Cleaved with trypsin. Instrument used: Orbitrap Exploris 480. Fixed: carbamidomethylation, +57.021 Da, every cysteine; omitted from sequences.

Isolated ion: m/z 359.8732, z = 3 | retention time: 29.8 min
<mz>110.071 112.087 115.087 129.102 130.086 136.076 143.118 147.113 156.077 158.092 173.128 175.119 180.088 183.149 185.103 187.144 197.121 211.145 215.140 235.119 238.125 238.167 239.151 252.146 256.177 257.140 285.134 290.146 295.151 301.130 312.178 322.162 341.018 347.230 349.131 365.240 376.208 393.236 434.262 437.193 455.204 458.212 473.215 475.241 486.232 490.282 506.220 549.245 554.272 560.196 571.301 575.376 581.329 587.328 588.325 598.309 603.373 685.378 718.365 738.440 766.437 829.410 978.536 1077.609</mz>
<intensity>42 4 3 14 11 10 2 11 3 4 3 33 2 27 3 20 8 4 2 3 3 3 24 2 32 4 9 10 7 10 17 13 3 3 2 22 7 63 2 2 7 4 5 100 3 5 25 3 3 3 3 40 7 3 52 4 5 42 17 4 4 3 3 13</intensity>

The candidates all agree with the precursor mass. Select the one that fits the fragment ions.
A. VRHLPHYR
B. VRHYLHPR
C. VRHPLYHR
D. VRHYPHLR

Answer: C, VRHPLYHR.

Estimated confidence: 99%
Marked peaks: [(110.071, "imm(H)"), (112.087, "imm(R-NH3)"), (136.076, "imm(Y)"), (158.092, "y1-NH3"), (175.119, "y1"), (183.149, "int. PL-CO"), (197.121, "b3^2+"), (211.145, "int. PL"), (235.119, "int. HP"), (238.125, "y3^2+"), (238.167, "b2-H2O"), (239.151, "b2-NH3"), (256.177, "b2"), (295.151, "y2-NH3"), (301.130, "int. YH"), (312.178, "y2"), (365.240, "a3"), (376.208, "b3-NH3"), (393.236, "b3"), (458.212, "y3-NH3"), (475.241, "y3"), (571.301, "y4-NH3"), (575.376, "a5"), (588.325, "y4"), (603.373, "b5"), (685.378, "y5"), (738.440, "a6"), (766.437, "b6"), (978.536, "y7"), (1077.609, "parent")]